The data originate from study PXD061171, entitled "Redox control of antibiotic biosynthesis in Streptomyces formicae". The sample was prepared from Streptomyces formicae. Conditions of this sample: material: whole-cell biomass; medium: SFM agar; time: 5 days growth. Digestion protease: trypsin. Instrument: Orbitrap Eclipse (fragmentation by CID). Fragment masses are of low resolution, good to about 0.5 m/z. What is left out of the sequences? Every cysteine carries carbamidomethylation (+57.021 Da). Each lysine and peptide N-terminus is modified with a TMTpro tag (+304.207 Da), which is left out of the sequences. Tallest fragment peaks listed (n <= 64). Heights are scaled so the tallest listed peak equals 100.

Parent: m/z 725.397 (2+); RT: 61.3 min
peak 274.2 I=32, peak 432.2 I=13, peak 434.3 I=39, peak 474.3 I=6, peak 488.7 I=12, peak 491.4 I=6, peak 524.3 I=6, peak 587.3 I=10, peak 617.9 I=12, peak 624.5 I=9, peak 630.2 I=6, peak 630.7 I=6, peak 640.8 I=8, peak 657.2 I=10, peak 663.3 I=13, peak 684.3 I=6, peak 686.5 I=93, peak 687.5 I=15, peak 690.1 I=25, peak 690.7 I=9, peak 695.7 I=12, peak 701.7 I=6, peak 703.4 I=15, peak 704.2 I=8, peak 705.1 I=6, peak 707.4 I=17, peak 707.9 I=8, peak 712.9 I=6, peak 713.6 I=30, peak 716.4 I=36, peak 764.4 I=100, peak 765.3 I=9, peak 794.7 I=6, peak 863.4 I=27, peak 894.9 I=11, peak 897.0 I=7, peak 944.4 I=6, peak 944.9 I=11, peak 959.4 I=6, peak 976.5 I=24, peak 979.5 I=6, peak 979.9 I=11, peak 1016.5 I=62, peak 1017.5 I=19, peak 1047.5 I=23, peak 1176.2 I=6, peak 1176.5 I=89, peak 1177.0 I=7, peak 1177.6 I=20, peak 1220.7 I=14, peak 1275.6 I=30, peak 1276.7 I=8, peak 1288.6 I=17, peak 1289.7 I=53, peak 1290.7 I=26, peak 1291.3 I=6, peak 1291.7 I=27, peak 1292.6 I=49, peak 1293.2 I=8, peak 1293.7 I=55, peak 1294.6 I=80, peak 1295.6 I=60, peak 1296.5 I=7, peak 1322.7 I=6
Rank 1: EGGTDVLAEVR (very strong)
Formula: C55[13C]7H105N15[15N]2O22; Matched intensity: 46%; Taxon: Streptomyces formicae; Precursor neutral mass: 1448.779 Da; Order taken from the database: G3-D5
Explained peaks:
764.4 b5
686.5 y6
1176.5 b9
1016.5 y10
434.3 b1
716.4 precursor-H2O++
274.2 y2
1275.6 b10
863.4 b6
976.5 b7
1047.5 b8
1017.5 y10 isotope
687.5 y6 isotope
587.3 y5
765.3 b5 isotope
1276.7 b10 isotope
474.3 y4
959.4 y9
491.4 b2